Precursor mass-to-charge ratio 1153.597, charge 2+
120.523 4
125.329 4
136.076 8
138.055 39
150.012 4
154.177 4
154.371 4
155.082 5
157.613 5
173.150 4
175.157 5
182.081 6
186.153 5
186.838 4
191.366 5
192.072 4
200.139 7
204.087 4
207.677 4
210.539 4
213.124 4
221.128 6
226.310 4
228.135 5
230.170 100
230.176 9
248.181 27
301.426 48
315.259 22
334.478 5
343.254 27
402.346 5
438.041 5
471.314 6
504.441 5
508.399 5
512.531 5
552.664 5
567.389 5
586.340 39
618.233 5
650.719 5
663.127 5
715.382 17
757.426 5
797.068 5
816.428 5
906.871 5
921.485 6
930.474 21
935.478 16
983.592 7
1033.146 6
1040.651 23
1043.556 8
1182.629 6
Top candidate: (+229.16)-LQDETNLRLEAENNLAAY, probability 99%
Elemental formula: C96[13C]4H161N26[15N]O35
Calculated monoisotopic mass: 2305.1753 Da
Explained intensity: 46%
Order taken from the database: R8-N14, L15-A17
Fragment matches:
182.081  y1+
343.254  b1+
471.314  b2+
586.340  b3+
715.382  b4+
816.428  b5+
930.474  b6+
1043.556  b7+
935.478  b14++
1182.629  b8-NH3+
315.259  a1+
136.076  immonium Y
230.170  tag ion

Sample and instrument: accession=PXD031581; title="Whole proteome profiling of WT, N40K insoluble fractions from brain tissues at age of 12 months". Origin (species): Mus musculus. Proteolysis was carried out with trypsin. Instrument and fragmentation method: Q Exactive HF, HCD.